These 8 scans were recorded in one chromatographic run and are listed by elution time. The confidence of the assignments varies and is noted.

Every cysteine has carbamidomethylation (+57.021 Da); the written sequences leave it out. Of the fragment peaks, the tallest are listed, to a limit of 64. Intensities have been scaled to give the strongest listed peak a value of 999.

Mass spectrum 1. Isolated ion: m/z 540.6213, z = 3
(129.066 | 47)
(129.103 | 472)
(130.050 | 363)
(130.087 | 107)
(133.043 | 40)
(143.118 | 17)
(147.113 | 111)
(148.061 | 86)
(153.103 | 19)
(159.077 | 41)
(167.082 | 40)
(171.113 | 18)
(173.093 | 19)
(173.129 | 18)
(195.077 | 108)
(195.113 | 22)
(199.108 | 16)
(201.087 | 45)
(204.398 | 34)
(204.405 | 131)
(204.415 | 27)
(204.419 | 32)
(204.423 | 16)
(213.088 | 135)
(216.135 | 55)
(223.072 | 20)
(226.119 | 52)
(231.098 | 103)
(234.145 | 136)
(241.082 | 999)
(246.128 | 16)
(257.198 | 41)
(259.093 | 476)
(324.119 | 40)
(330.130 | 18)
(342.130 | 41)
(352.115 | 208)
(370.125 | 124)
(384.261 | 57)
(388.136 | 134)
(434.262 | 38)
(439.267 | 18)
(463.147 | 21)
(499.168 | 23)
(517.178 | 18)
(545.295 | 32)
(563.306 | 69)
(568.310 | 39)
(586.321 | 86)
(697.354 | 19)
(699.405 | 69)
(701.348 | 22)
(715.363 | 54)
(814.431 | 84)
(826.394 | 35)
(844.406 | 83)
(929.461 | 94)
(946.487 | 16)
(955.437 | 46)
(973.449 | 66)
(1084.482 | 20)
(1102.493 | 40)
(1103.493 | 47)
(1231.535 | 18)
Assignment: LGGKLSE(me)DDKETVSK
Confidence: 50%
Other possibilities: LGGK(me)LSEDDKETVSK (confidence 20%); LGGKLSED(me)DKETVSK (confidence 15%); none of these (confidence 15%)
The site of the modification is ambiguous.
Annotated peaks under the best match:
m/z 129.10: y1-H2O
m/z 130.09: y1-NH3
m/z 143.12: a2
m/z 147.11: y1
m/z 153.10: b2-H2O
m/z 171.11: b2
m/z 216.14: y2-H2O
m/z 234.15: y2
m/z 434.26: y4
m/z 545.30: y5-H2O
m/z 563.31: y5
m/z 699.41: b7
m/z 814.43: b8
m/z 929.46: b9

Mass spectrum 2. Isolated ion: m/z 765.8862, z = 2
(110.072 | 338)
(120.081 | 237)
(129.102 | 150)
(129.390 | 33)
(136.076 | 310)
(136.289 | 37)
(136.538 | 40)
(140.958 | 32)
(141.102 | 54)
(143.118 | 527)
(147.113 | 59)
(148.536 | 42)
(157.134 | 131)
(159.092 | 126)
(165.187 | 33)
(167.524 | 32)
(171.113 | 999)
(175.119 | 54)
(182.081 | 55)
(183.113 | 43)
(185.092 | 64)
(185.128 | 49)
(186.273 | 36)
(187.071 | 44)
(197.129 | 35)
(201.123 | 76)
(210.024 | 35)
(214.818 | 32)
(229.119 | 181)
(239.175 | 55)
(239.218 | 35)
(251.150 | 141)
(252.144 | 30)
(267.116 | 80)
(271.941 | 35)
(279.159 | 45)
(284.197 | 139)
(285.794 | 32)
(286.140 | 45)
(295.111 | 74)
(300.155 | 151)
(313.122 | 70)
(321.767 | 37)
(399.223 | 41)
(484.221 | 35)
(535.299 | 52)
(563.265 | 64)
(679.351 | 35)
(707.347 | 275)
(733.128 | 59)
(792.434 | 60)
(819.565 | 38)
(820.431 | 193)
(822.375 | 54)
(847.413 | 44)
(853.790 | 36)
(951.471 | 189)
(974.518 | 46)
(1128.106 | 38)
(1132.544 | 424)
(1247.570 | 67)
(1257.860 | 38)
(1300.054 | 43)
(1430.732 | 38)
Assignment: VAIDPSTGNLHIMY
Confidence: 99%
Modified residues: none; Calculated monoisotopic mass: 1529.7548 Da; Precursor mass error: +2.0 ppm; Bond coverage: 7 of 13; Order not shown by the fragments: V1-A2, P5-T7, G8-L10, H11-I12
Annotated peaks:
m/z 110.07: Imm-H
m/z 136.08: Imm-Y
m/z 143.12: a2
m/z 157.13: int(AI-CO)
m/z 171.11: b2
m/z 182.08: y1
m/z 185.09: int(PS)
m/z 185.13: int(AI)
m/z 201.12: int(ID-CO)
m/z 229.12: int(ID)
m/z 251.15: int(LH)
m/z 284.20: b3
m/z 286.14: int(PST)
m/z 295.11: y2-H2O
m/z 300.16: int(AID)
m/z 313.12: y2
m/z 399.22: b4
m/z 563.27: y4
m/z 707.35: y13-H2O(2+)
m/z 847.41: y7
m/z 951.47: b10-NH3
m/z 1132.54: y10
m/z 1247.57: y11

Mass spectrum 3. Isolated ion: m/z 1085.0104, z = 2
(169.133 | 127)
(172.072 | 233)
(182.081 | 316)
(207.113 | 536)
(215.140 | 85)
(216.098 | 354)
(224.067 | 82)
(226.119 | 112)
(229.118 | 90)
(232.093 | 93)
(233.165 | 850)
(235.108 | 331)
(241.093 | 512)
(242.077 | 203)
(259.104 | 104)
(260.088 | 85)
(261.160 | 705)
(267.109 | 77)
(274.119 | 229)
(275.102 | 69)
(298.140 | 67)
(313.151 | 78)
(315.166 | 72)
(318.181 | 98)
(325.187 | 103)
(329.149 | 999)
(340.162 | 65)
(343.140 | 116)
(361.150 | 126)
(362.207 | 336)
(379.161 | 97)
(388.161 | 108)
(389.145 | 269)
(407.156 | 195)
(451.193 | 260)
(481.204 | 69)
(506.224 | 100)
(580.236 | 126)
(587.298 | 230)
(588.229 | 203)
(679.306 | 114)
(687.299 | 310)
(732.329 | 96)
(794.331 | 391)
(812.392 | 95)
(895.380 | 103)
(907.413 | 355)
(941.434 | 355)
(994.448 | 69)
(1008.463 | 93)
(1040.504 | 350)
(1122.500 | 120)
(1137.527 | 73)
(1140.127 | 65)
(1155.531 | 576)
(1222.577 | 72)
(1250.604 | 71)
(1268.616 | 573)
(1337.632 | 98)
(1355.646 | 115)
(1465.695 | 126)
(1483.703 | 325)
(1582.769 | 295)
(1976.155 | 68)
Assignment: FLTPSEHEVDISQVNGSFY
Confidence: 99%
Modified residues: none; Calculated monoisotopic mass: 2168.0062 Da; Precursor mass error: +0.0 ppm; Bond coverage: 12 of 18; Order not shown by the fragments: F1-L2, P4-H7, N15-S17
Annotated peaks:
m/z 172.07: int(NG)
m/z 182.08: y1
m/z 207.11: int(SF-CO)
m/z 215.14: int(LT)
m/z 216.10: int(SQ)
m/z 229.12: int(EV)
m/z 233.17: a2
m/z 235.11: int(SF)
m/z 241.09: int(NGS-H2O)
m/z 259.10: int(NGS)
m/z 261.16: b2
m/z 267.11: int(EH)
m/z 315.17: int(SQV)
m/z 329.15: y2
m/z 362.21: b3
m/z 451.19: int(PSEH)
m/z 481.20: int(HEVD)
m/z 580.24: int(PSEHE)
m/z 679.31: int(PSEHEV)
m/z 812.39: b7
m/z 941.43: b8
m/z 1040.50: b9
m/z 1137.53: b10-H2O
m/z 1155.53: b10
m/z 1250.60: b11-H2O
m/z 1268.62: b11
m/z 1337.63: b12-H2O
m/z 1355.65: b12
m/z 1465.70: b13-H2O
m/z 1483.70: b13
m/z 1582.77: b14

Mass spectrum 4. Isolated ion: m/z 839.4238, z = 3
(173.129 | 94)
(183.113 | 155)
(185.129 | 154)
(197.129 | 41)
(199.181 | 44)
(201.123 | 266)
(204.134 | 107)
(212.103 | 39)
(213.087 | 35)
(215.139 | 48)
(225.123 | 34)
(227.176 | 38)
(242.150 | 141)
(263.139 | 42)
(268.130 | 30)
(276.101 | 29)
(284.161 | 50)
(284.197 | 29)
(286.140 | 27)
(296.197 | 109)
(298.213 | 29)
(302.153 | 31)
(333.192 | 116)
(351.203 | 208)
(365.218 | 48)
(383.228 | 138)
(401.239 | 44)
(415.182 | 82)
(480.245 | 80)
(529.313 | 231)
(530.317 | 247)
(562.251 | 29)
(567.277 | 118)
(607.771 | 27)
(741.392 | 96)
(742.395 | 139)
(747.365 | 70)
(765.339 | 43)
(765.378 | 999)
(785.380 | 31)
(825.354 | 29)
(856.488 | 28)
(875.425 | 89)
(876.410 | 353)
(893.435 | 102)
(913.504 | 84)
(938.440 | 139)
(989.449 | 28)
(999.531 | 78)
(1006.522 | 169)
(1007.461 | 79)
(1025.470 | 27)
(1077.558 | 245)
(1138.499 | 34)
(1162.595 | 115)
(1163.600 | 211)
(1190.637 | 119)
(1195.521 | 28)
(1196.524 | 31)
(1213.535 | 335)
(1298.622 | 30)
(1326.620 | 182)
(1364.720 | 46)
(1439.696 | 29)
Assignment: unassigned

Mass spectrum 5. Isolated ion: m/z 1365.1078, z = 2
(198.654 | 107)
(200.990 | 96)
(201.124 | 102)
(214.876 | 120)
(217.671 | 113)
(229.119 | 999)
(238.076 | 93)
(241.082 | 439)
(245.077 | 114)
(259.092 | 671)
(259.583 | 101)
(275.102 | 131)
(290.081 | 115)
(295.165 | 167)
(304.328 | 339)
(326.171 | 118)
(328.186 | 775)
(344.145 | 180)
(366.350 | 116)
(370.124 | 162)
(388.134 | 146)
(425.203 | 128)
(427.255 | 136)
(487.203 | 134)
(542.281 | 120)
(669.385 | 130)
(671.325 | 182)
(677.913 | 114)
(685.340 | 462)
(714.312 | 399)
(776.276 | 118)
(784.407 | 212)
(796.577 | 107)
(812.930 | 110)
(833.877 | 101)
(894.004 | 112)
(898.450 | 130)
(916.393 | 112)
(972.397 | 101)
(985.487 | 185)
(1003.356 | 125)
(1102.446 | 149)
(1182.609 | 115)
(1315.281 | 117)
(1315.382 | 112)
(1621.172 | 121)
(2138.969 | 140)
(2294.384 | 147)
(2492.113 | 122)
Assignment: VEVVDELNSPVECEVEEEEYGIY
Confidence: 90%
Modified residues: only the fixed ones; Calculated monoisotopic mass: 2728.1949 Da; Precursor mass error: +2.2 ppm; Bond coverage: 9 of 22; Order not shown by the fragments: V1-E2, P10-G21, I22-Y23
Annotated peaks:
m/z 201.12: a2
m/z 229.12: b2
m/z 295.17: y2
m/z 326.17: int(PVE)
m/z 328.19: b3
m/z 344.15: int(VDE)
m/z 370.12: int(EEE-H2O)
m/z 388.13: int(EEE)
m/z 427.26: b4
m/z 487.20: int(EVEE)
m/z 542.28: b5
m/z 671.33: b6
m/z 714.31: int(PVECEV)
m/z 784.41: b7
m/z 898.45: b8
m/z 985.49: b9

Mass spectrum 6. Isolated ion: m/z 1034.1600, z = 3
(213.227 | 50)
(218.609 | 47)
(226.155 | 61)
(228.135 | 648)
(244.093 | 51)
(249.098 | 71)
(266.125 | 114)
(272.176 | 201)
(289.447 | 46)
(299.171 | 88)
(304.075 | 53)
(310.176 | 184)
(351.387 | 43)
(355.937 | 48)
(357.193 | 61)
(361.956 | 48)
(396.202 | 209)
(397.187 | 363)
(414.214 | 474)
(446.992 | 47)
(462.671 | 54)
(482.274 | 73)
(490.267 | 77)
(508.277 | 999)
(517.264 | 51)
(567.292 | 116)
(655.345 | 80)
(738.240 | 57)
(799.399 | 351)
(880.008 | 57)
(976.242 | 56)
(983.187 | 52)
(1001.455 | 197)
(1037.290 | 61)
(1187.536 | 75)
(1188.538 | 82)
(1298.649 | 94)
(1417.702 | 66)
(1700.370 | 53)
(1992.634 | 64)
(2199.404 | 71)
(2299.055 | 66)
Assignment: QVWIGLQYESGPKDFYWSDGSFPTYK isolated at M+2
Confidence: 90%
Modified residues: none; Calculated monoisotopic mass: 3097.4498 Da; Bond coverage: 8 of 25; Order not shown by the fragments: Q1-V2, I4-Y16, S18-D19, G20-S21, P23-T24, Y25-K26
Annotated peaks:
m/z 226.16: int(PK)
m/z 228.14: b2
m/z 299.17: int(GLQ)
m/z 310.18: y2
m/z 357.19: int(WIG)
m/z 396.20: b3-H2O
m/z 397.19: b3-NH3
m/z 414.21: b3
m/z 490.27: y4-H2O
m/z 508.28: y4
m/z 567.29: b5-NH3
m/z 655.35: y5
m/z 799.40: y7
m/z 1001.46: y9
m/z 1187.54: y10
m/z 1188.54: y10 M+1

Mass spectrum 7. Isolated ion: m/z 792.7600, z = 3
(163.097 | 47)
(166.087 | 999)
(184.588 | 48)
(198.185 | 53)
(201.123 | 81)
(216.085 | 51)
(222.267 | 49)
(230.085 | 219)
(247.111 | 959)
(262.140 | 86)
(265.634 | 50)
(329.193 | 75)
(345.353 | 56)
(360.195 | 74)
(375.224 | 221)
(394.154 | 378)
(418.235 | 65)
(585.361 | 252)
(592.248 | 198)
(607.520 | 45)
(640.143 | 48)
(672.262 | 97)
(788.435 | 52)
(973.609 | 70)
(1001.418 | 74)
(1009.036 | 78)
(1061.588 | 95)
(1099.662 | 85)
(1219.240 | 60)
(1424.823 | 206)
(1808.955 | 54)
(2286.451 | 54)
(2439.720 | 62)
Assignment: VM(ox)IPQDNHPEVNFIGLLIGPR isolated at M+1
Confidence: 85%
Other possibilities: none of these (confidence 15%)
Modified residues: oxidation on M2; Calculated monoisotopic mass: 2374.2467 Da; Bond coverage: 5 of 20; Order not shown by the fragments: V1-M2, P4-H8, P9-V11, N12-I18, G19-R21
Annotated peaks:
m/z 247.11: b2
m/z 329.19: y3
m/z 360.20: b3
m/z 592.25: int(PQDNH)
m/z 1099.66: y10
m/z 1424.82: y13

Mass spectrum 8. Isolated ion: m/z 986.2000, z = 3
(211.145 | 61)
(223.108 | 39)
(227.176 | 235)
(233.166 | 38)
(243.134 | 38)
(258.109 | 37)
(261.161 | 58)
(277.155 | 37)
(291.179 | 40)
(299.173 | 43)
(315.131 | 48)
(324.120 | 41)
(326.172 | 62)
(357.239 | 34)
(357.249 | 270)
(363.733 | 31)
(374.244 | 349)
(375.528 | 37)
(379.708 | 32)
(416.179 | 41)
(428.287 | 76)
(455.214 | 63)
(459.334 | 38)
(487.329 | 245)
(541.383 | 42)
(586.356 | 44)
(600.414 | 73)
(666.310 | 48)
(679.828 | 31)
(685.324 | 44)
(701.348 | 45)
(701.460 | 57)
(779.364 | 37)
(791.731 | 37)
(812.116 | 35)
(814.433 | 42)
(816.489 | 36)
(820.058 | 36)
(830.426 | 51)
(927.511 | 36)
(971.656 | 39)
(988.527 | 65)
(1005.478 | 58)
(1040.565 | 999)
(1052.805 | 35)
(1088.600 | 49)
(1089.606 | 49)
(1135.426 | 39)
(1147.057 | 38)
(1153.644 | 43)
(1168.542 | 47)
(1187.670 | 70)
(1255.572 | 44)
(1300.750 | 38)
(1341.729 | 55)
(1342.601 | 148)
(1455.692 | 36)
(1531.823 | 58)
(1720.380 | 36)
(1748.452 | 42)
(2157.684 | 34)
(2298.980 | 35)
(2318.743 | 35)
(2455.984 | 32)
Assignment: LLFLITDSGQVLGQETSIPLDEASAPLK isolated at M+1
Confidence: 50%
Other possibilities: LLFLITDSGQVLGQ(deam)ETSIPLDEASAPLK (confidence 45%)
The extra dalton could be deamidation or an isotope peak.
Annotated peaks under the best match:
m/z 211.15: int(IP)
m/z 227.18: b2
m/z 233.17: int(LF-CO)
m/z 258.11: int(QE)
m/z 261.16: int(LF)
m/z 299.17: int(LGQ)
m/z 315.13: int(GQE)
m/z 326.17: int(PLD)
m/z 357.25: y3
m/z 374.24: b3
m/z 416.18: int(GQET)
m/z 428.29: y4
m/z 455.21: int(PLDE)
m/z 459.33: a4
m/z 487.33: b4
m/z 586.36: y6
m/z 600.41: b5
m/z 701.46: b6
m/z 816.49: b7
m/z 830.43: y8
m/z 1040.57: y10
m/z 1088.60: b10
m/z 1089.61: b10 M+1
m/z 1153.64: y11
m/z 1187.67: b11
m/z 1300.75: b12
m/z 1341.73: y13

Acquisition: For digestion, trypsin was used. Mass spectrometer used: Q Exactive.